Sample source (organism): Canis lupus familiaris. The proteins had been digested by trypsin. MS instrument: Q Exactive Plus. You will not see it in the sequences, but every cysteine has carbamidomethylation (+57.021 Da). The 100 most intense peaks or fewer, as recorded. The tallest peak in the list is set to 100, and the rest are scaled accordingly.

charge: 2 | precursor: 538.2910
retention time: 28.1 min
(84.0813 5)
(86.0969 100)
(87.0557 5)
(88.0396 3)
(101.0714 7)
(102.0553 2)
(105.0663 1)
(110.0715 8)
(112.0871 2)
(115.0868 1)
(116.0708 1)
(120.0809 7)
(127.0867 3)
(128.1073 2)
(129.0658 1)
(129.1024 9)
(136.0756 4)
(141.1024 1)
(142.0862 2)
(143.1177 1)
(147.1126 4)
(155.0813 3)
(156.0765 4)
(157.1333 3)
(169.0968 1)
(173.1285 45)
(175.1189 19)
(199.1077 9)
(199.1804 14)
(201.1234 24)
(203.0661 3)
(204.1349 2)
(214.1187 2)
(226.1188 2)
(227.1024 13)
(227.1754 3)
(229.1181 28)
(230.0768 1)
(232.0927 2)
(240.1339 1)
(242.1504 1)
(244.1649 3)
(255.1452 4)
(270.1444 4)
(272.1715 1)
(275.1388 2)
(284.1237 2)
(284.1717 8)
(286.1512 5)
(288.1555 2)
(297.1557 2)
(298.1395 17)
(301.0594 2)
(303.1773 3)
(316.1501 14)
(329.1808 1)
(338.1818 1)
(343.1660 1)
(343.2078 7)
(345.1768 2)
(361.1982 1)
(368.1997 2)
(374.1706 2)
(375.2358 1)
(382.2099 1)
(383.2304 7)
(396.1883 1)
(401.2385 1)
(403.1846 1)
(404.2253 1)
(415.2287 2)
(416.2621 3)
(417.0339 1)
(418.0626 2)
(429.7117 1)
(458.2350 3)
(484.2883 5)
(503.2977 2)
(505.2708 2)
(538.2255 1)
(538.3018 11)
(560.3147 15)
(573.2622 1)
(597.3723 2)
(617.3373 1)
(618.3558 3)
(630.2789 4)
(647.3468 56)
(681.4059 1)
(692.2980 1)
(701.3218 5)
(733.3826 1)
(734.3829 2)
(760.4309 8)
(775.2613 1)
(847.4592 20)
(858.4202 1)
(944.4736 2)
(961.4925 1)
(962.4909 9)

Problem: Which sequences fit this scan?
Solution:
* LDSISGSLQR, 0.99

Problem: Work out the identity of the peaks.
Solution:
| m/z | ion |
|---|---|
| 86.0969 | imm(L/I) |
| 88.0396 | imm(D) |
| 101.0714 | imm(Q) |
| 112.0871 | imm(R-NH3) |
| 175.1189 | y1+ |
| 201.1234 | a2+ |
| 203.0661 | DS internal |
| 229.1181 | b2+ |
| 232.0927 | SGS internal |
| 242.1504 | LQ internal |
| 286.1512 | y2-NH3+ |
| 288.1555 | a3+ |
| 298.1395 | b3-H2O+ |
| 303.1773 | y2+ |
| 316.1501 | b3+ |
| 329.1808 | SLQ internal |
| 345.1768 | SISG internal |
| 403.1846 | DSIS internal |
| 415.2287 | y8-H2O++ |
| 416.2621 | y3+ |
| 503.2977 | y4+ |
| 560.3147 | y5+ |
| 647.3468 | y6+ |
| 760.4309 | y7+ |
| 847.4592 | y8+ |
| 944.4736 | y9-H2O+ |
| 962.4909 | y9+ |

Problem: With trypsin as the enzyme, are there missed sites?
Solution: None present.

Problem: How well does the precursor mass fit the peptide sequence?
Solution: Theoretical m/z = 538.2907, thus error = +0.5 ppm.